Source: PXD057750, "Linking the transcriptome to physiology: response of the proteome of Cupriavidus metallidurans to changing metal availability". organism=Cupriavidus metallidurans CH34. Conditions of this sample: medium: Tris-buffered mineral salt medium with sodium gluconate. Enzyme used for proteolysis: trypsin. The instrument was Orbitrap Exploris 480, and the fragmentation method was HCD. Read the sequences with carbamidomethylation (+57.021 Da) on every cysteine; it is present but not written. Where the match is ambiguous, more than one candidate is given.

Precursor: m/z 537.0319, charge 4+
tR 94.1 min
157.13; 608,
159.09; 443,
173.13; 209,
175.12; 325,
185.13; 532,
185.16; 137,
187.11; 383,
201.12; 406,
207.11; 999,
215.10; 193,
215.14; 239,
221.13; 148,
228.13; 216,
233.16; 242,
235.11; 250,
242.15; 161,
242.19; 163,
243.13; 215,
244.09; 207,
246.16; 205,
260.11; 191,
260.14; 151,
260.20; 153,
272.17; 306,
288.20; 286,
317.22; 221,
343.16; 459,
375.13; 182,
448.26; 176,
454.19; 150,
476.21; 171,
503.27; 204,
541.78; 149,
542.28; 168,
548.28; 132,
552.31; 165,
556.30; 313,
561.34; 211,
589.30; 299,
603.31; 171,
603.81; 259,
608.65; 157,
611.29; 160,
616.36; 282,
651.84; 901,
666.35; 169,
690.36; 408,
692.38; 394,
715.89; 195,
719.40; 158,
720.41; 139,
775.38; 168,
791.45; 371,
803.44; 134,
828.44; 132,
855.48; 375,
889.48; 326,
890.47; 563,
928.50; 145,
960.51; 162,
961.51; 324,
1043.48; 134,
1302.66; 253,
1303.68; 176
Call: MQDVQLKPGGYHVMLMGLK
Reliability: very strong
Formula: C95H157N25O25S3 | Calculated monoisotopic mass: 2144.0945 Da | Explained intensity: 26% | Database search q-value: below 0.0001 | Protein match: Copper chaperone PCu(A)C (Rmet_0137, Q1LS53) | Protein positions: 97-115 | Species: Cupriavidus metallidurans | Observed mass: 2144.098 Da | Order not fixed by the main ion series: M1-Q2, V4-L6, G9-Y11, L18-K19
Labelled peaks:
- 242.19: y2-H2O
- 260.11: b2
- 260.20: y2
- 317.22: y3
- 343.16: int QDV
- 375.13: b3
- 448.26: y4
- 561.34: y5
- 603.31: y11++
- 611.29: int PGGYHV
- 651.84: y12++
- 692.38: y6
- 715.89: y13++
- 791.45: y7
- 928.50: y8
- 1302.66: y12